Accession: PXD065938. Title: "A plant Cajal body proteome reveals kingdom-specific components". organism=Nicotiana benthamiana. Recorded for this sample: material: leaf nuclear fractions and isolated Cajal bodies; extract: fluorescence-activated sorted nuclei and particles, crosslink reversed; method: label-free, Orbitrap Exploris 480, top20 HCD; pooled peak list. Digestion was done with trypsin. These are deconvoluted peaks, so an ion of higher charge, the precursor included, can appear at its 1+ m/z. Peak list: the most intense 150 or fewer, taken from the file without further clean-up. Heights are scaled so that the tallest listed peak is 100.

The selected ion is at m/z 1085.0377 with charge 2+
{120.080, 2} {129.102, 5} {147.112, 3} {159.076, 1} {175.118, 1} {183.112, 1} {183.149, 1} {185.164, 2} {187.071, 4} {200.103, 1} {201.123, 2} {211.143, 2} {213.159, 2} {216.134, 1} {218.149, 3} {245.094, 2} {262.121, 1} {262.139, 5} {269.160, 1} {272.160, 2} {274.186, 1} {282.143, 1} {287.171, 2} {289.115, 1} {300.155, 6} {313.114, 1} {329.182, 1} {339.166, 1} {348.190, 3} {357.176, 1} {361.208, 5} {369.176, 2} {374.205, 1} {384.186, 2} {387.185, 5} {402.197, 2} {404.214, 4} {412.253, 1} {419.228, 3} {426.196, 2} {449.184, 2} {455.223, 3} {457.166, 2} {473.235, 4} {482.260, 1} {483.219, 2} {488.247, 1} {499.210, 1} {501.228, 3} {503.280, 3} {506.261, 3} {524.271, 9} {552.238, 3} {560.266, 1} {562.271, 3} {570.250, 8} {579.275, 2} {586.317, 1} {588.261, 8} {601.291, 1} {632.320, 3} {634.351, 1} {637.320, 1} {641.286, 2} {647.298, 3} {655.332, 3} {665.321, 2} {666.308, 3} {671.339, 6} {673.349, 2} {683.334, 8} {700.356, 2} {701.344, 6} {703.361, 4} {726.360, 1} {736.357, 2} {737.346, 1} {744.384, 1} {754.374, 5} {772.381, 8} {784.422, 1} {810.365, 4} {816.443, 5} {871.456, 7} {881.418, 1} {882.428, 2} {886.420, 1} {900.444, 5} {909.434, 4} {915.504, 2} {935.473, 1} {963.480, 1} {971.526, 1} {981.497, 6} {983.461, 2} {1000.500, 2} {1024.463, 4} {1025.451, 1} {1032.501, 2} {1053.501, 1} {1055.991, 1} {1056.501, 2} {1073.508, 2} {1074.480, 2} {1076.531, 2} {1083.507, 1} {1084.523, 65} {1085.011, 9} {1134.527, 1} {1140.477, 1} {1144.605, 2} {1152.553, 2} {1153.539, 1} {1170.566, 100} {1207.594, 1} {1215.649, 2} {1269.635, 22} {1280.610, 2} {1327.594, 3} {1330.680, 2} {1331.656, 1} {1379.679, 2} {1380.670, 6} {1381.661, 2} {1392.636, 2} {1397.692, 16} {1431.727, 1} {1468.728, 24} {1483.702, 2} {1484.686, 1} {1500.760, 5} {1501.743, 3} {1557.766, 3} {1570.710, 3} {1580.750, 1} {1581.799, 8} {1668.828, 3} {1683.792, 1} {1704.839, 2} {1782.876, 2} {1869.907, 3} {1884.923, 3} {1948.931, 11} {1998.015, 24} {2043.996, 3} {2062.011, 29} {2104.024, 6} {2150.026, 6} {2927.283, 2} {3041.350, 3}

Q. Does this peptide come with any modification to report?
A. No reportable modification.

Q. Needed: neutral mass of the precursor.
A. 2168.061 Da, the result of (m/z minus 1.00728) times 2.

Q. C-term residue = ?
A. Lysine (K).

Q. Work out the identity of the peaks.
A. 120.08 -> imm. F | 129.10 -> y(1)-H2O | 147.11 -> y(1) | 159.08 -> a(2) | 183.11 -> internal LS-H2O | 187.07 -> b(2) | 200.10 -> internal AQ | 201.12 -> internal LS | 262.14 -> y(2) | 272.16 -> a(3) | 282.14 -> b(3)-H2O | 289.12 -> internal SGGS | 300.16 -> b(3) | 329.18 -> internal ALSG | 348.19 -> internal SLF | 361.21 -> y(3) | 369.18 -> b(4)-H2O | 387.19 -> b(4) | 412.25 -> internal LAQV | 426.20 -> b(5)-H2O | 473.24 -> a(6) | 483.22 -> b(6)-H2O | 501.23 -> b(6) | 506.26 -> y(4)-H2O | 524.27 -> y(4) | 560.27 -> a(7) | 570.25 -> b(7)-H2O | 588.26 -> b(7) | 647.30 -> internal PSDSLF | 671.34 -> y(5) | 673.35 -> a(8) | 683.33 -> b(8)-H2O | 701.34 -> b(8) | 726.36 -> y(13)-NH3++ | 744.38 -> a(9) | 754.37 -> b(9)-H2O | 772.38 -> b(9) | 784.42 -> y(6) | 871.46 -> y(7) | 882.43 -> b(10)-H2O | 900.44 -> b(10) | 935.47 -> y(18)++ | 981.50 -> b(11)-H2O | 1073.51 -> y(9) | 1076.53 -> parent-NH3++ | 1152.55 -> y(10)-H2O | 1153.54 -> y(10)-NH3 | 1170.57 -> y(10) | 1269.64 -> y(11) | 1280.61 -> b(14)-H2O | 1379.68 -> y(12)-H2O | 1380.67 -> y(12)-NH3 | 1397.69 -> y(12) | 1468.73 -> y(13) | 1581.80 -> y(14) | 1668.83 -> y(15) | 1782.88 -> y(17) | 1869.91 -> y(18)

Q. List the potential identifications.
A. DALSGGSLAQVPSDSLFYVDK
Probability correct: 99%

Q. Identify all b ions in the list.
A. b2, b3, b4, b6, b7, b8, b9 and b10.

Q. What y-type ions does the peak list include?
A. y1, y2, y3, y4, y5, y6, y7, y9, y10, y11, y12, y13, y14, y15, y17 and y18.

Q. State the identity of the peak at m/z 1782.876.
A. The ion observed at m/z 1782.876 is y(17). It represents the last 17 residues (GGSLAQVPSDSLFYVDK), charge 1+.

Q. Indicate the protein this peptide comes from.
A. Ribosome biogenesis protein NOP53 (LOC104249249, A0A1U7YYY5, Nicotiana sylvestris), residues 34 to 54 (not unique: other genes encoding it, 1).